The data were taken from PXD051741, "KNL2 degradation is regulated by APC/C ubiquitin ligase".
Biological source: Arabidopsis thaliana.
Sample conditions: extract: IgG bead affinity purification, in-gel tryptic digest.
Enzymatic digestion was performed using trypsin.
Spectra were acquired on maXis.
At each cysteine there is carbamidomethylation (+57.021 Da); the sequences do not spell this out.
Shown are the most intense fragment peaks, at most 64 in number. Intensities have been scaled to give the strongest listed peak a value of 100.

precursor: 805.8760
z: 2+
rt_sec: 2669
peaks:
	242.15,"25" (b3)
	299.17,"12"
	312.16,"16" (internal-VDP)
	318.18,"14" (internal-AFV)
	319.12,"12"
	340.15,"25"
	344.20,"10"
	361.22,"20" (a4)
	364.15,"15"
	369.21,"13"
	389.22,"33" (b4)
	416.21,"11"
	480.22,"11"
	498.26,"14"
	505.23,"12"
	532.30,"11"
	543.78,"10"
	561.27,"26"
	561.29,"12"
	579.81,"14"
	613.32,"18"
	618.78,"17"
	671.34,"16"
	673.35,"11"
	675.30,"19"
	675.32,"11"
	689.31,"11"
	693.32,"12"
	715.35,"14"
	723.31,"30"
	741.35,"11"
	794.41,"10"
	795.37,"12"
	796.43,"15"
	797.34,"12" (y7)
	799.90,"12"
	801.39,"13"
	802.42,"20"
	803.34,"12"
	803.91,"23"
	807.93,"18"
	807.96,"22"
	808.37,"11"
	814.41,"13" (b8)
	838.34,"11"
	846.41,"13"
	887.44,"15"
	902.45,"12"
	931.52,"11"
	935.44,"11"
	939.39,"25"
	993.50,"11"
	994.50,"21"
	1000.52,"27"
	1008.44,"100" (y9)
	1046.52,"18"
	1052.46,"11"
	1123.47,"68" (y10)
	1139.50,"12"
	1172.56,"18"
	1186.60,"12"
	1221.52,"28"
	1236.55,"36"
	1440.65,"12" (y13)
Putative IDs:
* VAAFVDPNFDSGESR (90%)
Modified residues: none; Matched intensity: 27%; Bonds covered: 6 of 14; Observed mass: 1609.737 Da; Order not fixed by the main ion series: V1-A2, P7-N8, F9-R15